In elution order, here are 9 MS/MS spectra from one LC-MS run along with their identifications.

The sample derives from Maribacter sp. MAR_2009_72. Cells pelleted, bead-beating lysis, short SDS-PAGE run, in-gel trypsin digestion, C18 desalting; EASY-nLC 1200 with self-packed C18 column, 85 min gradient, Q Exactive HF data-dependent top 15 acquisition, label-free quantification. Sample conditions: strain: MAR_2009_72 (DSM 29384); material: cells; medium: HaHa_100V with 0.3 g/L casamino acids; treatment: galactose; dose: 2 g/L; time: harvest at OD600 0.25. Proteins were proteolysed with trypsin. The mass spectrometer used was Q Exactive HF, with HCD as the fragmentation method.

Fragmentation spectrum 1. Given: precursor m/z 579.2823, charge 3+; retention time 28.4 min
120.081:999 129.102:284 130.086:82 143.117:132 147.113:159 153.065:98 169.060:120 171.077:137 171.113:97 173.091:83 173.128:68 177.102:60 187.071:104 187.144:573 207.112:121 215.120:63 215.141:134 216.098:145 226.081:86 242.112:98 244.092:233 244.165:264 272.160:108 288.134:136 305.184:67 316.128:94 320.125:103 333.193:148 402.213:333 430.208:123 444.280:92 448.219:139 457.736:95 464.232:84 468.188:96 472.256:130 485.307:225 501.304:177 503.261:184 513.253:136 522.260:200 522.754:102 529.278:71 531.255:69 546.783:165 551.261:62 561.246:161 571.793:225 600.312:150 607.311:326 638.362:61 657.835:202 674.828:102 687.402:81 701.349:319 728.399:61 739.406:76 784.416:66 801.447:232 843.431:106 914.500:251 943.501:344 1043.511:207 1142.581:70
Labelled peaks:
147.113  y1+
244.165  y2+
529.278  y5+
600.312  y6+
728.399  y7+
843.431  y8+
457.736  y9++
1043.511  y10+
522.260  y10++
1142.581  y11+
571.793  y11++
607.311  y12++
657.835  y13++
701.349  y14++
187.071  b2+
129.102  y1-H2O+
130.086  y1-NH3+
513.253  y10-H2O++
169.060  b2-H2O+
316.128  b3-H2O+
272.160  TAV internal
120.081  immonium F
Call: EGFSTAVEADKANGNPK via the M+1 peak
Reliability: very high, 99%
Cleavages seen: 13 of 16; Neutral mass: 1734.825 Da (M+1 peak)

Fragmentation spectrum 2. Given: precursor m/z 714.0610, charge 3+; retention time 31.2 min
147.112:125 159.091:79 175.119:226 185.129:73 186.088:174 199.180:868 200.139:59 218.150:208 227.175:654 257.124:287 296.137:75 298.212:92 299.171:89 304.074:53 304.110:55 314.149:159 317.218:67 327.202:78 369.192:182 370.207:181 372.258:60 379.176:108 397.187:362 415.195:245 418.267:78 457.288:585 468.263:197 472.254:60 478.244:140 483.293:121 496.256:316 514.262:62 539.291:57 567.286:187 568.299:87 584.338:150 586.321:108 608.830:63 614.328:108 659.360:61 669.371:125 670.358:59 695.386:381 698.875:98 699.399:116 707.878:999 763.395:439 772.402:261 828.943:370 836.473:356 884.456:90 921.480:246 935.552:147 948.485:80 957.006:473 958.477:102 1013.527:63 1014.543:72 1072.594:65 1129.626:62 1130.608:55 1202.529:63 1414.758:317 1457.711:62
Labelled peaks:
175.119  y1+
457.288  y4+
586.321  y5+
836.473  y7+
935.552  y8+
1072.594  y9+
1129.626  y10+
608.830  y11++
659.360  y12++
1414.758  y13+
707.878  y13++
772.402  y14++
828.943  y15++
921.480  y17++
957.006  y18++
1013.527  y19++
227.175  b2+
298.212  b3+
483.293  b5+
698.875  y13-H2O++
763.395  y14-H2O++
884.456  y16-NH3++
948.485  y18-NH3++
199.180  a2+
185.129  LA internal
186.088  GQ internal
257.124  AGQ internal
299.171  GQI internal
370.207  LAGQ internal
Call: ILAGQIEPTSGHVHLEPGKR via the M+1 peak
Reliability: very high, 99%
Cleavages seen: 15 of 19; Neutral mass: 2139.161 Da (M+1 peak)

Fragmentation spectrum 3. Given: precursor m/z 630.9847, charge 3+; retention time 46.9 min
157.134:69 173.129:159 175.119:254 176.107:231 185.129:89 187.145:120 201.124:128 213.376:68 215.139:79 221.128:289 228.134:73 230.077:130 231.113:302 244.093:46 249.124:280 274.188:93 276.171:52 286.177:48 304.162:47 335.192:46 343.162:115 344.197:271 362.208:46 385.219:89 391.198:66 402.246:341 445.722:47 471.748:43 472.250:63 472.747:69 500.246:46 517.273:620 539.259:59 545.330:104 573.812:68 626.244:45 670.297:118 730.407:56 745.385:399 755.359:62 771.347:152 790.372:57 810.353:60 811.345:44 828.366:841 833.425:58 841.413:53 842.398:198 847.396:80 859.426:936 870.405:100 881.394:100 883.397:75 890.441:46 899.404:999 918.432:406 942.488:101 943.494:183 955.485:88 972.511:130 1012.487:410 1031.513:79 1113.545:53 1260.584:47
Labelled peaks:
175.119  y1+
274.188  y2+
402.246  y3+
517.273  y4+
745.385  y6+
859.426  y7+
972.511  y8+
276.171  b2+
391.198  b3+
790.372  b7+
847.396  b8+
918.432  b9+
1031.513  b10+
1260.584  b12+
385.219  y3-NH3+
500.246  y4-NH3+
841.413  y7-H2O+
842.398  y7-NH3+
955.485  y8-NH3+
890.441  a9+
230.077  GDG internal
244.093  DGA internal
343.162  DIN internal
Call: FKDINGDGAINDLDQVR via the M+1 peak
Reliability: very high, 99%
Cleavages seen: 12 of 16; Neutral mass: 1889.932 Da (M+1 peak)

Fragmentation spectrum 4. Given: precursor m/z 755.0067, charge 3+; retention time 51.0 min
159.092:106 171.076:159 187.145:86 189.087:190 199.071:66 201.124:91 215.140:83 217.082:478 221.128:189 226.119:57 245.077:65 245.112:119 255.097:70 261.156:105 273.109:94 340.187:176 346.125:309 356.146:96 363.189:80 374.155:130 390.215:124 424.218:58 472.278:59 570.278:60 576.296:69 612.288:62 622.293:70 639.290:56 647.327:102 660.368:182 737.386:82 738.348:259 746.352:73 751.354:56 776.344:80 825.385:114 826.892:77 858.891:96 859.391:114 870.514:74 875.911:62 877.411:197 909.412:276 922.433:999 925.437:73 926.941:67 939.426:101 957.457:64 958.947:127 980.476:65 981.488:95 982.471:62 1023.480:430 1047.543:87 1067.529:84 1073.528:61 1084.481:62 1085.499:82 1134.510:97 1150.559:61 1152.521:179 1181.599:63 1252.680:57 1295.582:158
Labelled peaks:
390.215  y3+
576.296  y4+
647.327  y5+
939.426  y7+
1067.529  y8+
858.891  y14++
909.412  y15++
958.947  y16++
1023.480  y17++
217.082  b2+
346.125  b3+
826.892  y14-CH4SO++
877.411  y15-CH4SO++
199.071  b2-H2O+
189.087  a2+
159.092  immonium W
859.391  y14++ isotope
Call: TDEVTSENTAM[+15.9949]KYEAWGWK via the M+1 peak
Reliability: very high, 99%
Cleavages seen: 9 of 18; Neutral mass: 2261.998 Da (M+1 peak)

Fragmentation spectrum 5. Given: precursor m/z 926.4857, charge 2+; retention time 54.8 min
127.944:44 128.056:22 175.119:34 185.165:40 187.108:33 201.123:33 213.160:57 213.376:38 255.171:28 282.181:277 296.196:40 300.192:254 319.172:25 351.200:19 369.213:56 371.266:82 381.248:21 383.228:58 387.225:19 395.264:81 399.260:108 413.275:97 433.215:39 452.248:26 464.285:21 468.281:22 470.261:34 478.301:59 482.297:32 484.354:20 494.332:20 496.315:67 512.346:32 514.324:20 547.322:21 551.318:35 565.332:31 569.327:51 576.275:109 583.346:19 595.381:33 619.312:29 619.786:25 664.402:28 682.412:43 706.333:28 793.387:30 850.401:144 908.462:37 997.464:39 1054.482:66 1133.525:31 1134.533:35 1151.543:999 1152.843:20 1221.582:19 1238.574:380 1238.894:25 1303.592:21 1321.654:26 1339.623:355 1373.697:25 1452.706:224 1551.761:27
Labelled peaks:
175.119  y1+
319.172  y3+
433.215  y4+
619.312  y6+
850.401  y9+
997.464  y10+
1054.482  y11+
1151.543  y12+
576.275  y12++
1238.574  y13+
619.786  y13++
1339.623  y14+
1452.706  y15+
1551.761  y16+
187.108  b2+
300.192  b3+
399.260  b4+
512.346  b5+
1133.525  y12-H2O+
282.181  b3-H2O+
381.248  b4-H2O+
494.332  b5-H2O+
595.381  b6-H2O+
682.412  b7-H2O+
371.266  a4+
185.165  LV-CO internal
201.123  SL internal
213.160  LV internal
413.275  SLVL internal
1134.533  y12-H2O+ isotope
Call: VSLVLTSPGFGSSSVNSGR via the M+1 peak
Reliability: very high, 99%
Cleavages seen: 13 of 18; Neutral mass: 1850.957 Da (M+1 peak)

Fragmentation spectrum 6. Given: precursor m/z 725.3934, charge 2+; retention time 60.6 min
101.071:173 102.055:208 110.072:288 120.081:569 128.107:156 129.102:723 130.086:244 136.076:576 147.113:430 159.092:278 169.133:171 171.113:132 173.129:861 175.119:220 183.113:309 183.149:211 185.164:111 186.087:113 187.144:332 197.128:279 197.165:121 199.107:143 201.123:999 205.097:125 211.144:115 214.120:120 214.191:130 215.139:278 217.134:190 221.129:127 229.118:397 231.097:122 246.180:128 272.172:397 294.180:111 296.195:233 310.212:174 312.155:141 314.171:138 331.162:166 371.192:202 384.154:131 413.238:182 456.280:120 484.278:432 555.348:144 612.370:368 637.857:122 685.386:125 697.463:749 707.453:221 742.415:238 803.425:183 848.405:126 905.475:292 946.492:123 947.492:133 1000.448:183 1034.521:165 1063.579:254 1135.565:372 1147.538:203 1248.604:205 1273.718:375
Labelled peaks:
147.113  y1+
246.180  y2+
685.386  y5+
742.415  y6+
905.475  y7+
1034.521  y8+
1135.565  y9+
201.123  b2+
129.102  y1-H2O+
130.086  y1-NH3+
183.113  b2-H2O+
296.195  b3-H2O+
173.129  a2+
384.154  YGY internal
102.055  immonium E
136.076  immonium Y
Call: VTLTEYGYYLVK via the M+1 peak
Reliability: very high, 99%
Cleavages seen: 8 of 11; Neutral mass: 1448.772 Da (M+1 peak)

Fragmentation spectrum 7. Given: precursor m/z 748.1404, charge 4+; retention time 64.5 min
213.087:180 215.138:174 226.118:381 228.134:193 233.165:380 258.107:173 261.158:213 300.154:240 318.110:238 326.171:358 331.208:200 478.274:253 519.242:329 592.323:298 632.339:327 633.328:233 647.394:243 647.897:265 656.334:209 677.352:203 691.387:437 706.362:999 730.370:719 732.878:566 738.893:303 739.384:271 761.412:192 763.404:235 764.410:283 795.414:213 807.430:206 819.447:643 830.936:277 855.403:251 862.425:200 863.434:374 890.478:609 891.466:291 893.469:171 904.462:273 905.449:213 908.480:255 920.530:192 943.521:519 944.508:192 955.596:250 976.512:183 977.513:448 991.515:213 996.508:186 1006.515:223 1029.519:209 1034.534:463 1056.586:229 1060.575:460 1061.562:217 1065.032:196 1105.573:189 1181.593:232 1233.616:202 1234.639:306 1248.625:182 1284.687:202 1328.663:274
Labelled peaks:
331.208  y3+
478.274  y4+
592.323  y5+
706.362  y6+
819.447  y7+
890.478  y8+
977.513  y9+
1034.534  y10+
1181.593  y11+
1328.663  y12+
632.339  b5+
795.414  b6+
908.480  b7+
732.878  b12++
830.936  b14++
904.462  b15++
1006.515  b17++
656.334  y12-NH3++
891.466  b7-NH3+
Call: FNKELYLKGDQQPVFFGSALNNFGVR via the M+1 peak
Reliability: very high, 99%
Cleavages seen: 14 of 25; From protein: Peptide chain release factor 3 (prfC, A0ABY0U4Q8); Neutral mass: 2988.532 Da (M+1 peak)

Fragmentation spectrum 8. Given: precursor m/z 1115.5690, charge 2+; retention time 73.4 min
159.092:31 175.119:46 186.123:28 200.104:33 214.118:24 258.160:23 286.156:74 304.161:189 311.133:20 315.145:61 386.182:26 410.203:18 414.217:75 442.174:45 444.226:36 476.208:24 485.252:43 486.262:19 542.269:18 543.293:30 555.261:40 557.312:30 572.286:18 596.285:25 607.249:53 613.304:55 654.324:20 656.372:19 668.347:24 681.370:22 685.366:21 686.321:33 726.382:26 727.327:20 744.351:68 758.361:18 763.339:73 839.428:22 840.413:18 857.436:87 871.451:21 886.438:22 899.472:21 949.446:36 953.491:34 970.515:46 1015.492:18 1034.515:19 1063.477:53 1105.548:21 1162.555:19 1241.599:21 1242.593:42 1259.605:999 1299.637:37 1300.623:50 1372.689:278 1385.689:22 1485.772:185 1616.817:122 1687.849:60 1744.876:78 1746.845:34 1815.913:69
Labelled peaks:
175.119  y1+
304.161  y2+
476.208  y4+
607.249  y5+
763.339  y7+
949.446  y9+
1063.477  y10+
1162.555  y11+
1259.605  y12+
1372.689  y13+
1485.772  y14+
1616.817  y15+
1687.849  y16+
1744.876  y17+
1815.913  y18+
286.156  b2+
414.217  b3+
485.252  b4+
542.269  b5+
613.304  b6+
744.351  b7+
857.436  b8+
970.515  b9+
1241.599  y12-H2O+
1242.593  y12-NH3+
596.285  b6-NH3+
727.327  b7-NH3+
839.428  b8-H2O+
840.413  b8-NH3+
953.491  b9-NH3+
258.160  a2+
186.123  VN-CO internal
200.104  QA internal
214.118  VN internal
315.145  WQ internal
386.182  WQA internal
159.092  immonium W
Call: VWQAGAMLLPVNSVGVMGDER via the M+1 peak
Reliability: very high, 99%
Cleavages seen: 16 of 20; Neutral mass: 2229.123 Da (M+1 peak)

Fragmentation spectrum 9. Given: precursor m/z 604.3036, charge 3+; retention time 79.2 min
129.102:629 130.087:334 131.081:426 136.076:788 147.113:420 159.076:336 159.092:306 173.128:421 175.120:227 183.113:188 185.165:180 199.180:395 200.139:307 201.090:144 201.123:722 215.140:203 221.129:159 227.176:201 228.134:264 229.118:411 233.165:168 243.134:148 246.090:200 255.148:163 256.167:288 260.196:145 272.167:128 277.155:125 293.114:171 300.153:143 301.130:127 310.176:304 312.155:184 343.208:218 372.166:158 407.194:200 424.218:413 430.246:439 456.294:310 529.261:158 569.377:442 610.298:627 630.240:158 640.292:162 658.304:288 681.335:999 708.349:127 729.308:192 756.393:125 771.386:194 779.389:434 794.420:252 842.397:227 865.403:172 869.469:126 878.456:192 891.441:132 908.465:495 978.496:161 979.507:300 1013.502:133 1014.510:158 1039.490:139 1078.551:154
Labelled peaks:
147.113  y1+
310.176  y2+
424.218  y3+
610.298  y4+
681.335  y5+
794.420  y6+
908.465  y7+
159.076  b2+
529.261  b6+
658.304  b7+
771.386  b8+
129.102  y1-H2O+
130.087  y1-NH3+
407.194  y3-NH3+
891.441  y7-NH3+
640.292  b7-H2O+
131.081  a2+
300.153  ALD internal
372.166  AWN internal
136.076  immonium Y
159.092  immonium W
Call: SALDAAELMNIAWNYK via the M+1 peak
Reliability: very high, 99%
Cleavages seen: 11 of 15; Neutral mass: 1809.889 Da (M+1 peak)